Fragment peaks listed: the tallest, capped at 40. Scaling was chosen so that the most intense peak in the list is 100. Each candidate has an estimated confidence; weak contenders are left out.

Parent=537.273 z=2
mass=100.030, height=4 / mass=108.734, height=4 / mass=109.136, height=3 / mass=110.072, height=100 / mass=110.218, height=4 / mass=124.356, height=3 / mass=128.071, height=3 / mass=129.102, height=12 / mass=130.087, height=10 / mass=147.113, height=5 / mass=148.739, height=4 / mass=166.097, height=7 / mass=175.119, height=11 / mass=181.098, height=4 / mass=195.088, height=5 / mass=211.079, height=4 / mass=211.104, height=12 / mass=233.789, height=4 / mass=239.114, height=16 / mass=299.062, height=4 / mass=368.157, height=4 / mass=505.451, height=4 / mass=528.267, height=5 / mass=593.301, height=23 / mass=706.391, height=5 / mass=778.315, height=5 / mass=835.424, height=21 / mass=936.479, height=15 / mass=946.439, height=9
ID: HTEIPGYTR
P(correct): 99%
Also possible: -
PTMs: none; Theoretical neutral mass: 1072.5302 Da; Explained intensity: 64%; Cleavages seen: 5 of 8; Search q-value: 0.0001; Organism: Bacillus subtilis; Precursor neutral mass: 1072.531 Da; Stretches of unproven order: P5-T8
Labelled peaks: y1 (175.119), y5 (593.301), y6 (706.391), y7 (835.424), y8 (936.479), b2 (239.114), b3 (368.157), precursor-H2O++ (528.267), immonium H (110.072)

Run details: Derived from Bacillus subtilis subsp. subtilis str. 168. The sample: strain: 168. Proteins were cut into peptides with trypsin. Data were collected on Q Exactive.